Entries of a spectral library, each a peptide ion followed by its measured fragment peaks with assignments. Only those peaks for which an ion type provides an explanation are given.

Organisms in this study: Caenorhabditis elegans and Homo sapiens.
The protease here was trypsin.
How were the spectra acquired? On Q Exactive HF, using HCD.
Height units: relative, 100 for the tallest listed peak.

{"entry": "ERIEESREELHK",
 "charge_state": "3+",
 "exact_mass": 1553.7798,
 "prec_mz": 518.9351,
 "ions": [[110.072, 100, "immonium H"], [129.103, 92, "y(1)-H2O"], [130.086, 48, "y(1)-NH3"], [147.113, 60, "y(1)"], [266.161, 10, "y(2)-H2O"], [284.171, 9, "y(2)"], [440.734, 10, "y(7)-H2O++"], [449.739, 14, "y(7)++"], [500.283, 14, "a(4)"], [512.930, 49, "p-H2O+++"], [515.250, 9, "b(8)++"], [528.277, 10, "b(4)"], [579.773, 82, "b(9)++"], [636.316, 42, "b(10)++"], [657.319, 19, "b(5)"], [704.845, 57, "b(11)++"]]}
Estimated confidence: 0.99